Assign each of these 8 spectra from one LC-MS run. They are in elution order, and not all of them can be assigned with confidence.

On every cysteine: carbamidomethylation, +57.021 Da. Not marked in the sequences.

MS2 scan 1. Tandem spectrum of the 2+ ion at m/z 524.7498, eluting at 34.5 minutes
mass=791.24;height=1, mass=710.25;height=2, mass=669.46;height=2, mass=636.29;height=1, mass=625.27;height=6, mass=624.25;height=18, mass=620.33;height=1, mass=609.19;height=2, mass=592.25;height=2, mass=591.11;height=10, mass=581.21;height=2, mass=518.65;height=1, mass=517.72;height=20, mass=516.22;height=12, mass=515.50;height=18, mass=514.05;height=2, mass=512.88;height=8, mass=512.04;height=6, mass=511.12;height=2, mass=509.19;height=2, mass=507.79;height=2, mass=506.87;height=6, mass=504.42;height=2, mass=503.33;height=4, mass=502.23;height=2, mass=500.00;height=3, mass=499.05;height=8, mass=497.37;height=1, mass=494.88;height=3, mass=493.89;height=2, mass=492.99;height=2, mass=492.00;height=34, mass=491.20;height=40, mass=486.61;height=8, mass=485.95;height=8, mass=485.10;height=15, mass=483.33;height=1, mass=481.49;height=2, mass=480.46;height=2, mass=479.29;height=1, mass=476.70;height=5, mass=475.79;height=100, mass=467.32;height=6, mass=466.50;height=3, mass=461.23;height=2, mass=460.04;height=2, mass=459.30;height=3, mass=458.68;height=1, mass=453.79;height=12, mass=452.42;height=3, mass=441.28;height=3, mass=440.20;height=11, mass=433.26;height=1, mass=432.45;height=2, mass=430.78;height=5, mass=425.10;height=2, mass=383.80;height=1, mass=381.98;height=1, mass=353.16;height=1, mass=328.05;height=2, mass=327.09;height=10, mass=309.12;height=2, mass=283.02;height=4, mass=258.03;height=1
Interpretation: RTS[+79.9663]PSPPAR
Conf.: high
Theoretical neutral mass: 1047.4863 Da; Precursor error: -1.2 ppm; Matched intensity: 40%; Cleavages seen: 2 of 8; Order not fixed by the main ion series: R1-S3, P4-S5, P6-R9
Identified fragments:
mass=791.24;height=1 n/a, mass=710.25;height=2 n/a, mass=669.46;height=2 n/a, mass=636.29;height=1 n/a, mass=625.27;height=6 y_6 M+1, mass=624.25;height=18 y_6, mass=620.33;height=1 n/a, mass=609.19;height=2 n/a, mass=592.25;height=2 n/a, mass=591.11;height=10 b_5-H2O, mass=581.21;height=2 a_5, mass=518.65;height=1 n/a, mass=517.72;height=20 n/a, mass=516.22;height=12 n/a, mass=515.50;height=18 p-H2O^2+, mass=514.05;height=2 n/a, mass=512.88;height=8 n/a, mass=512.04;height=6 n/a, mass=511.12;height=2 n/a, mass=509.19;height=2 n/a, mass=507.79;height=2 n/a, mass=506.87;height=6 n/a, mass=504.42;height=2 n/a, mass=503.33;height=4 n/a, mass=502.23;height=2 n/a, mass=500.00;height=3 n/a, mass=499.05;height=8 n/a, mass=497.37;height=1 n/a, mass=494.88;height=3 n/a, mass=493.89;height=2 n/a, mass=492.99;height=2 n/a, mass=492.00;height=34 n/a, mass=491.20;height=40 n/a, mass=486.61;height=8 n/a, mass=485.95;height=8 n/a, mass=485.10;height=15 n/a, mass=483.33;height=1 n/a, mass=481.49;height=2 n/a, mass=480.46;height=2 n/a, mass=479.29;height=1 n/a, mass=476.70;height=5 n/a, mass=475.79;height=100 p-H3PO4^2+, mass=467.32;height=6 n/a, mass=466.50;height=3 n/a, mass=461.23;height=2 n/a, mass=460.04;height=2 n/a, mass=459.30;height=3 n/a, mass=458.68;height=1 n/a, mass=453.79;height=12 n/a, mass=452.42;height=3 n/a, mass=441.28;height=3 y_4 M+1, mass=440.20;height=11 y_4, mass=433.26;height=1 n/a, mass=432.45;height=2 n/a, mass=430.78;height=5 n/a, mass=425.10;height=2 b_3, mass=383.80;height=1 n/a, mass=381.98;height=1 n/a, mass=353.16;height=1 n/a, mass=328.05;height=2 n/a, mass=327.09;height=10 b_3-H3PO4, mass=309.12;height=2 n/a, mass=283.02;height=4 n/a, mass=258.03;height=1 n/a

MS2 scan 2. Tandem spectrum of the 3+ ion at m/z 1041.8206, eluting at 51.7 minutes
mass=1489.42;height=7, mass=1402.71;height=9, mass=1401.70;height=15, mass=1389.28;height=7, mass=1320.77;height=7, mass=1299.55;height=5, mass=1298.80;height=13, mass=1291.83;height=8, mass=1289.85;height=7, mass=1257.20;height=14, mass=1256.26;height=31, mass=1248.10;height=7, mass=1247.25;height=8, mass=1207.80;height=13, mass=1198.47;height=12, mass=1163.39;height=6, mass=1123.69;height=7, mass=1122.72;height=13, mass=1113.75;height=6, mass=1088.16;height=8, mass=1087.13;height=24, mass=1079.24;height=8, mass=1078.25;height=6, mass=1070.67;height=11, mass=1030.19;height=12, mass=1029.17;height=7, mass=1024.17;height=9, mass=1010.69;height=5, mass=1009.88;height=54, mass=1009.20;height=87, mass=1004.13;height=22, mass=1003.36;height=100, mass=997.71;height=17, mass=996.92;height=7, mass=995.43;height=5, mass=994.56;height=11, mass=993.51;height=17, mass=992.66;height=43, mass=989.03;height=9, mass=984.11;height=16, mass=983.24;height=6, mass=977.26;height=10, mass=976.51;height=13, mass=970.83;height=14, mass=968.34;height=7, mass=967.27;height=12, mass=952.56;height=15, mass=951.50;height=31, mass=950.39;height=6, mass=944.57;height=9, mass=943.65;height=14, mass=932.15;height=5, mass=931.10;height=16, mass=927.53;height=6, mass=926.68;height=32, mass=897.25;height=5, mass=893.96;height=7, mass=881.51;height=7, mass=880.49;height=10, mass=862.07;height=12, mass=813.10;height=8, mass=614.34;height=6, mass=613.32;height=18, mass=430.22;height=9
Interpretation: KAEAAAAPAVAPGPAQPGHVS[+79.9663]PTPATTS[+79.9663]PGEK
Conf.: moderate
Next best: KAEAAAAPAVAPGPAQPGHVS[+79.9663]PTPATT[+79.9663]SPGEK (very low); KAEAAAAPAVAPGPAQPGHVS[+79.9663]PTPAT[+79.9663]TSPGEK (very low)
Identified fragments (first sequence):
mass=1489.42;height=7 n/a, mass=1402.71;height=9 b_16 M+1, mass=1401.70;height=15 b_16, mass=1389.28;height=7 y_29-H2O^2+, mass=1320.77;height=7 n/a, mass=1299.55;height=5 n/a, mass=1298.80;height=13 b_28-H3PO4^2+, mass=1291.83;height=8 y_26^2+, mass=1289.85;height=7 n/a, mass=1257.20;height=14 n/a, mass=1256.26;height=31 y_25^2+, mass=1248.10;height=7 n/a, mass=1247.25;height=8 y_25-H2O^2+, mass=1207.80;height=13 y_24^2+, mass=1198.47;height=12 y_24-H2O^2+, mass=1163.39;height=6 n/a, mass=1123.69;height=7 n/a, mass=1122.72;height=13 y_22^2+, mass=1113.75;height=6 n/a, mass=1088.16;height=8 n/a, mass=1087.13;height=24 y_21^2+, mass=1079.24;height=8 n/a, mass=1078.25;height=6 n/a, mass=1070.67;height=11 n/a, mass=1030.19;height=12 n/a, mass=1029.17;height=7 n/a, mass=1024.17;height=9 n/a, mass=1010.69;height=5 n/a, mass=1009.88;height=54 n/a, mass=1009.20;height=87 p-H3PO4^3+, mass=1004.13;height=22 n/a, mass=1003.36;height=100 n/a, mass=997.71;height=17 n/a, mass=996.92;height=7 n/a, mass=995.43;height=5 n/a, mass=994.56;height=11 n/a, mass=993.51;height=17 n/a, mass=992.66;height=43 n/a, mass=989.03;height=9 n/a, mass=984.11;height=16 n/a, mass=983.24;height=6 n/a, mass=977.26;height=10 n/a, mass=976.51;height=13 n/a, mass=970.83;height=14 n/a, mass=968.34;height=7 y_9 M+1, mass=967.27;height=12 y_9, mass=952.56;height=15 b_11 M+1, mass=951.50;height=31 b_11, mass=950.39;height=6 n/a, mass=944.57;height=9 n/a, mass=943.65;height=14 n/a, mass=932.15;height=5 n/a, mass=931.10;height=16 b_21-H3PO4^2+ or b_29^3+, mass=927.53;height=6 n/a, mass=926.68;height=32 y_29-H2O^3+, mass=897.25;height=5 n/a, mass=893.96;height=7 n/a, mass=881.51;height=7 b_10 M+1, mass=880.49;height=10 b_10, mass=862.07;height=12 y_16^2+, mass=813.10;height=8 n/a, mass=614.34;height=6 b_7 M+1, mass=613.32;height=18 b_7, mass=430.22;height=9 y_4

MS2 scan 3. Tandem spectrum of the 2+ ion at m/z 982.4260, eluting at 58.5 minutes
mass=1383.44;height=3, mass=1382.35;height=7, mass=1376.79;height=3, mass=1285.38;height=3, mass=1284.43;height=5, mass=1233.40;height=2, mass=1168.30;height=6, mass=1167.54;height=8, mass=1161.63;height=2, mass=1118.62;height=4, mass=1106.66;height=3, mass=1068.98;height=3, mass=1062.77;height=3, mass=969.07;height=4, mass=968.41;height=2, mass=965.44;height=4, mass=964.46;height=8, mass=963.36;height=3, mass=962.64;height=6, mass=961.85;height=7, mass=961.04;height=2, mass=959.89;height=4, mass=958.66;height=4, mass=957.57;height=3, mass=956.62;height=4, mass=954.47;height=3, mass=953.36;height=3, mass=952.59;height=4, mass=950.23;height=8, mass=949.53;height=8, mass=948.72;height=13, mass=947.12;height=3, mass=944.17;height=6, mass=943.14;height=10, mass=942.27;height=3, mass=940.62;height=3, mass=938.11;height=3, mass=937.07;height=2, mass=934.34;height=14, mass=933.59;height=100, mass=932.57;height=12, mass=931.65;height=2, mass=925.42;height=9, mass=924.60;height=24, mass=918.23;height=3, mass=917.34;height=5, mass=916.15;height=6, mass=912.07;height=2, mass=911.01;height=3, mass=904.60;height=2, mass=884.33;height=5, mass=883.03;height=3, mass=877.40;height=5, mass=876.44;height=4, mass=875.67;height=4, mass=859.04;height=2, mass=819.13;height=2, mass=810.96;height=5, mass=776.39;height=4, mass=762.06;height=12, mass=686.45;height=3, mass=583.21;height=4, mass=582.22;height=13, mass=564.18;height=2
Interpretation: DLDGS[+79.9663]YDQLTGHPPGPSK
Conf.: high
Next best: DLDGSYDQLT[+79.9663]GHPPGPSK (very low)
Theoretical neutral mass: 1962.8361 Da; Precursor error: +0.7 ppm; Matched intensity: 43%; Cleavages seen: 5 of 17; Order not fixed by the main ion series: L2-D7, Q8-L9, G11-H12, P13-K18
Identified fragments (first sequence):
mass=1383.44;height=3 b_12 M+1, mass=1382.35;height=7 b_12, mass=1376.79;height=3 n/a, mass=1285.38;height=3 b_12-H3PO4 M+1, mass=1284.43;height=5 b_12-H3PO4, mass=1233.40;height=2 n/a, mass=1168.30;height=6 n/a, mass=1167.54;height=8 n/a, mass=1161.63;height=2 n/a, mass=1118.62;height=4 y_11, mass=1106.66;height=3 n/a, mass=1068.98;height=3 n/a, mass=1062.77;height=3 n/a, mass=969.07;height=4 n/a, mass=968.41;height=2 n/a, mass=965.44;height=4 n/a, mass=964.46;height=8 n/a, mass=963.36;height=3 n/a, mass=962.64;height=6 n/a, mass=961.85;height=7 n/a, mass=961.04;height=2 n/a, mass=959.89;height=4 n/a, mass=958.66;height=4 n/a, mass=957.57;height=3 n/a, mass=956.62;height=4 n/a, mass=954.47;height=3 n/a, mass=953.36;height=3 n/a, mass=952.59;height=4 n/a, mass=950.23;height=8 n/a, mass=949.53;height=8 n/a, mass=948.72;height=13 n/a, mass=947.12;height=3 n/a, mass=944.17;height=6 n/a, mass=943.14;height=10 n/a, mass=942.27;height=3 n/a, mass=940.62;height=3 n/a, mass=938.11;height=3 n/a, mass=937.07;height=2 n/a, mass=934.34;height=14 n/a, mass=933.59;height=100 p-H3PO4^2+, mass=932.57;height=12 n/a, mass=931.65;height=2 n/a, mass=925.42;height=9 n/a, mass=924.60;height=24 y_17^2+, mass=918.23;height=3 n/a, mass=917.34;height=5 n/a, mass=916.15;height=6 n/a, mass=912.07;height=2 n/a, mass=911.01;height=3 n/a, mass=904.60;height=2 n/a, mass=884.33;height=5 n/a, mass=883.03;height=3 n/a, mass=877.40;height=5 y_9, mass=876.44;height=4 n/a, mass=875.67;height=4 n/a, mass=859.04;height=2 n/a, mass=819.13;height=2 n/a, mass=810.96;height=5 n/a, mass=776.39;height=4 y_8, mass=762.06;height=12 y_15-H3PO4^2+, mass=686.45;height=3 n/a, mass=583.21;height=4 y_6 M+1, mass=582.22;height=13 y_6, mass=564.18;height=2 n/a

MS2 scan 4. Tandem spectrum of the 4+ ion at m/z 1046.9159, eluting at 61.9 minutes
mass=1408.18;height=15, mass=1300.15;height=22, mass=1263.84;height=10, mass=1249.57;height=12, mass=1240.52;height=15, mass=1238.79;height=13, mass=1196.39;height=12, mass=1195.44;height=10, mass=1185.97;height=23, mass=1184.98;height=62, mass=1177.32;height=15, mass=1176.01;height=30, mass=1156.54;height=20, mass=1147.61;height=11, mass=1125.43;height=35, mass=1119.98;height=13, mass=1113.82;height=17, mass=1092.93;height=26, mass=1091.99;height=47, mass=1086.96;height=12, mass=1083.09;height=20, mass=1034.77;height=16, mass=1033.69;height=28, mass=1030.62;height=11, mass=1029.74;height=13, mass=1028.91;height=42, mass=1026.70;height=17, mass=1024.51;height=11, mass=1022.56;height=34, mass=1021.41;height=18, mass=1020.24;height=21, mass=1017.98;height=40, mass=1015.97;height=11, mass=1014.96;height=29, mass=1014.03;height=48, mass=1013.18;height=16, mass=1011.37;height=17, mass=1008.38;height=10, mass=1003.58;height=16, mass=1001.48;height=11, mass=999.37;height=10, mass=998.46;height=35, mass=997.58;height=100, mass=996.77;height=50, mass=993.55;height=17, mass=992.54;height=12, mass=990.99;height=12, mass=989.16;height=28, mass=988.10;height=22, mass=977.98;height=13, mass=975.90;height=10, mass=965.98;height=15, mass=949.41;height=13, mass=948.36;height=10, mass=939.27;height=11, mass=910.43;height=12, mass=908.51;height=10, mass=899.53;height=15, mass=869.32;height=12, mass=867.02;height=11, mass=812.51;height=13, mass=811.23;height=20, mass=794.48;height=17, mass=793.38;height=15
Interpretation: no peptide assigned

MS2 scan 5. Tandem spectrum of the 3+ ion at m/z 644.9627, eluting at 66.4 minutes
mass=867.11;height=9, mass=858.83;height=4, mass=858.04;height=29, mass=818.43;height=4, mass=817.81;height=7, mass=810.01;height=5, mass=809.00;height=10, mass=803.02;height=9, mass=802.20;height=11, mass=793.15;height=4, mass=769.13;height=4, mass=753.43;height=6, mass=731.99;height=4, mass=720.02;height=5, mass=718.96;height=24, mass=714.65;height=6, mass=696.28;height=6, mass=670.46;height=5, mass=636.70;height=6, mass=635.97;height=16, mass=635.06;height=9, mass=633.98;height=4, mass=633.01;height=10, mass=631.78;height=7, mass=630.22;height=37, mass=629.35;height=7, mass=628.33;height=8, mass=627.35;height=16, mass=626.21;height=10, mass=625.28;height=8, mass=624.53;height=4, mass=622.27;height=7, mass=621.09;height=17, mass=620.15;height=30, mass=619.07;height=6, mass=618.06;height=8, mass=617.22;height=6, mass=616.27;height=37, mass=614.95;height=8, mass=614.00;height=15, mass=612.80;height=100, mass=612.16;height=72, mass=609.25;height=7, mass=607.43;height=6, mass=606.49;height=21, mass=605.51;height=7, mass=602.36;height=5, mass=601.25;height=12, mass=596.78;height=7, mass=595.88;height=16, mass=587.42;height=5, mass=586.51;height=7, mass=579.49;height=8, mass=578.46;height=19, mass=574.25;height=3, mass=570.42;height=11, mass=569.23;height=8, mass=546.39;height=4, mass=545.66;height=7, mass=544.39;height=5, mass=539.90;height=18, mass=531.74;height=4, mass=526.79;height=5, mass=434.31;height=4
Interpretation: SLES[+79.9663]PLSSGKVS[+79.9663]PESIR
Conf.: moderate
Identified fragments:
mass=867.11;height=9 y_15^2+, mass=858.83;height=4 n/a, mass=858.04;height=29 n/a, mass=818.43;height=4 n/a, mass=817.81;height=7 n/a, mass=810.01;height=5 n/a, mass=809.00;height=10 n/a, mass=803.02;height=9 n/a, mass=802.20;height=11 n/a, mass=793.15;height=4 n/a, mass=769.13;height=4 n/a, mass=753.43;height=6 n/a, mass=731.99;height=4 n/a, mass=720.02;height=5 n/a, mass=718.96;height=24 y_13^2+, mass=714.65;height=6 n/a, mass=696.28;height=6 b_7-H3PO4, mass=670.46;height=5 n/a, mass=636.70;height=6 n/a, mass=635.97;height=16 n/a, mass=635.06;height=9 n/a, mass=633.98;height=4 n/a, mass=633.01;height=10 n/a, mass=631.78;height=7 n/a, mass=630.22;height=37 n/a, mass=629.35;height=7 n/a, mass=628.33;height=8 n/a, mass=627.35;height=16 n/a, mass=626.21;height=10 n/a, mass=625.28;height=8 n/a, mass=624.53;height=4 n/a, mass=622.27;height=7 n/a, mass=621.09;height=17 n/a, mass=620.15;height=30 n/a, mass=619.07;height=6 n/a, mass=618.06;height=8 b_12-H3PO4^2+, mass=617.22;height=6 n/a, mass=616.27;height=37 y_16^3+, mass=614.95;height=8 n/a, mass=614.00;height=15 n/a, mass=612.80;height=100 p-H3PO4^3+, mass=612.16;height=72 n/a, mass=609.25;height=7 b_6-H3PO4, mass=607.43;height=6 n/a, mass=606.49;height=21 n/a, mass=605.51;height=7 n/a, mass=602.36;height=5 y_5 M+1, mass=601.25;height=12 y_5, mass=596.78;height=7 n/a, mass=595.88;height=16 n/a, mass=587.42;height=5 n/a, mass=586.51;height=7 n/a, mass=579.49;height=8 n/a, mass=578.46;height=19 y_15^3+, mass=574.25;height=3 n/a, mass=570.42;height=11 y_10^2+, mass=569.23;height=8 n/a, mass=546.39;height=4 n/a, mass=545.66;height=7 n/a, mass=544.39;height=5 n/a, mass=539.90;height=18 n/a, mass=531.74;height=4 n/a, mass=526.79;height=5 n/a, mass=434.31;height=4 n/a

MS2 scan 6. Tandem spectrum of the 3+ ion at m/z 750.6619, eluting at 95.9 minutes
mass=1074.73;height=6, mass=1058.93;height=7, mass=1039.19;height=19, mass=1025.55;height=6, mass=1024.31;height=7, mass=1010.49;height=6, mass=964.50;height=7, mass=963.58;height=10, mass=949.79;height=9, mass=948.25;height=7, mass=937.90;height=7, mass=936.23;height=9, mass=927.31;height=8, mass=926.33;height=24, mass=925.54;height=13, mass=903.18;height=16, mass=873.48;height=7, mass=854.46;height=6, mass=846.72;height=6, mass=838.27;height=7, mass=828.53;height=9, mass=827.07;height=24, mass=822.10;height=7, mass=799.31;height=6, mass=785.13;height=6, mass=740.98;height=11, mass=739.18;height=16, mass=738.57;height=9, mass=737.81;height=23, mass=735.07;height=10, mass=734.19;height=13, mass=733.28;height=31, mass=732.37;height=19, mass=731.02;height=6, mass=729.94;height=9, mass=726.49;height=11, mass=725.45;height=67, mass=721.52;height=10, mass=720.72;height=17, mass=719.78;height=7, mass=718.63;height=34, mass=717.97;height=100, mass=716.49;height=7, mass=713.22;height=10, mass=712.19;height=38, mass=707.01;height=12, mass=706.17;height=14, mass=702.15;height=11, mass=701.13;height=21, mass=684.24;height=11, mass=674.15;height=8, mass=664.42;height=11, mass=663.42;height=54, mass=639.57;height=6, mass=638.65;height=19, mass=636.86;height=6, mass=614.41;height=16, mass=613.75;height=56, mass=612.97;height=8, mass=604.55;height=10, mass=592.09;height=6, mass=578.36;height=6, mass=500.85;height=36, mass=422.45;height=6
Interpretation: [+42.0106]-S[+79.9663]DPEMGWVPEPPAMTLGASR
Conf.: moderate
Identified fragments:
mass=1074.73;height=6 n/a, mass=1058.93;height=7 n/a, mass=1039.19;height=19 n/a, mass=1025.55;height=6 n/a, mass=1024.31;height=7 b_8, mass=1010.49;height=6 n/a, mass=964.50;height=7 n/a, mass=963.58;height=10 y_18^2+, mass=949.79;height=9 n/a, mass=948.25;height=7 n/a, mass=937.90;height=7 n/a, mass=936.23;height=9 n/a, mass=927.31;height=8 b_8-H3PO4 M+1, mass=926.33;height=24 b_8-H3PO4, mass=925.54;height=13 n/a, mass=903.18;height=16 n/a, mass=873.48;height=7 n/a, mass=854.46;height=6 n/a, mass=846.72;height=6 n/a, mass=838.27;height=7 n/a, mass=828.53;height=9 n/a, mass=827.07;height=24 n/a, mass=822.10;height=7 n/a, mass=799.31;height=6 n/a, mass=785.13;height=6 y_15^2+, mass=740.98;height=11 n/a, mass=739.18;height=16 b_6, mass=738.57;height=9 n/a, mass=737.81;height=23 n/a, mass=735.07;height=10 n/a, mass=734.19;height=13 n/a, mass=733.28;height=31 n/a, mass=732.37;height=19 n/a, mass=731.02;height=6 n/a, mass=729.94;height=9 n/a, mass=726.49;height=11 n/a, mass=725.45;height=67 n/a, mass=721.52;height=10 n/a, mass=720.72;height=17 n/a, mass=719.78;height=7 n/a, mass=718.63;height=34 n/a, mass=717.97;height=100 p-H3PO4^3+, mass=716.49;height=7 n/a, mass=713.22;height=10 n/a, mass=712.19;height=38 n/a, mass=707.01;height=12 n/a, mass=706.17;height=14 n/a, mass=702.15;height=11 n/a, mass=701.13;height=21 n/a, mass=684.24;height=11 n/a, mass=674.15;height=8 n/a, mass=664.42;height=11 n/a, mass=663.42;height=54 y_13^2+, mass=639.57;height=6 n/a, mass=638.65;height=19 n/a, mass=636.86;height=6 n/a, mass=614.41;height=16 n/a, mass=613.75;height=56 y_12^2+, mass=612.97;height=8 n/a, mass=604.55;height=10 n/a, mass=592.09;height=6 n/a, mass=578.36;height=6 n/a, mass=500.85;height=36 y_10^2+, mass=422.45;height=6 n/a

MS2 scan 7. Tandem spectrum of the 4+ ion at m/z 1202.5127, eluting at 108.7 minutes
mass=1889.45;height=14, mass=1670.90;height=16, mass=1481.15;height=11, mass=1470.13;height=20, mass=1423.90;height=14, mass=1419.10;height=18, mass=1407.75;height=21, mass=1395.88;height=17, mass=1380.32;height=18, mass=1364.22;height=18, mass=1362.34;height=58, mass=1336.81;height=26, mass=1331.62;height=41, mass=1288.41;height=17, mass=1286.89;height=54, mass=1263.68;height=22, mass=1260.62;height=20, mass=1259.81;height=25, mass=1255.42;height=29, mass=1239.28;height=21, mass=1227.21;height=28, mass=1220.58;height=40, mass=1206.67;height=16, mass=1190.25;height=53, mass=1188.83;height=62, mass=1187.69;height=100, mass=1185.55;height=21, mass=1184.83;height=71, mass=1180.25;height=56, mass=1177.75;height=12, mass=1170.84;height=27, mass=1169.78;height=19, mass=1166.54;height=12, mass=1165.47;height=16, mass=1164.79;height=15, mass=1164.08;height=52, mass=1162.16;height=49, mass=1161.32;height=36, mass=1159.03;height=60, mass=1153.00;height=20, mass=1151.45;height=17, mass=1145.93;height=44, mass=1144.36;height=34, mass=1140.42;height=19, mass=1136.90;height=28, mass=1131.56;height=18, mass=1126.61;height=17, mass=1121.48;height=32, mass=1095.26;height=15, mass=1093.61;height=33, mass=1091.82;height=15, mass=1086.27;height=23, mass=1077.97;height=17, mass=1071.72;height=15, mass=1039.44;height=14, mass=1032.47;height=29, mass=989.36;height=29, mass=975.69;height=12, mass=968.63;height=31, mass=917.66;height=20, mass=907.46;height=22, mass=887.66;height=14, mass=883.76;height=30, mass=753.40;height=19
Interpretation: no peptide assigned

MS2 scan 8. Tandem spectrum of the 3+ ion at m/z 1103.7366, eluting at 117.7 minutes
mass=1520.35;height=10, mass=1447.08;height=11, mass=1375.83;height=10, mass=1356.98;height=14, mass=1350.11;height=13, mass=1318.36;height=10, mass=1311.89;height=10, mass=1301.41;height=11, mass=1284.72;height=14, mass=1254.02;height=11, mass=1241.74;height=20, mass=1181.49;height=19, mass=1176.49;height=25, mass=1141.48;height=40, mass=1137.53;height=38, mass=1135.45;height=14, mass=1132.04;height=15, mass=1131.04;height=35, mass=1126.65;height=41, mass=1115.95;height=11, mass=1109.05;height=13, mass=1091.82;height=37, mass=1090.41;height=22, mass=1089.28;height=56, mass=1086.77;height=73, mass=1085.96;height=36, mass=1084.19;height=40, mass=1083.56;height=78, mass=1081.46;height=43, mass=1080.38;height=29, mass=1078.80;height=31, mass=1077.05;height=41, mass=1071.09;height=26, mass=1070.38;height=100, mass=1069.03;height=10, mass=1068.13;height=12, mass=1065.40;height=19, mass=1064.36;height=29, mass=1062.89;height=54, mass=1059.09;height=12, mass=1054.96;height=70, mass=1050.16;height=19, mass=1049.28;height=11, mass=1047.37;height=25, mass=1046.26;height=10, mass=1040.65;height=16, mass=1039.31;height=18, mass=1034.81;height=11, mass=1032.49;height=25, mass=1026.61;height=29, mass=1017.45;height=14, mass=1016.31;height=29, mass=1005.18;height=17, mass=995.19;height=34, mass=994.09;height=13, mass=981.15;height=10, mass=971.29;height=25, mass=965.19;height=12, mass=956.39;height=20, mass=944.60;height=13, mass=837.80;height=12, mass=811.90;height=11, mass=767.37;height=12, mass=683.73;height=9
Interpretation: unidentified

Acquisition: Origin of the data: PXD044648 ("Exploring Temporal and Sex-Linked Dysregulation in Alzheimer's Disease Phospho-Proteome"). Organism: Mus musculus. Sample details: material: hippocampus; time: 9 months of age; extract: TiO2-enriched phosphopeptides. Peptides were generated by digestion with trypsin. Instrument = LTQ Orbitrap Elite; fragmentation = CID. MS2 resolution: low (0.5 m/z tolerance).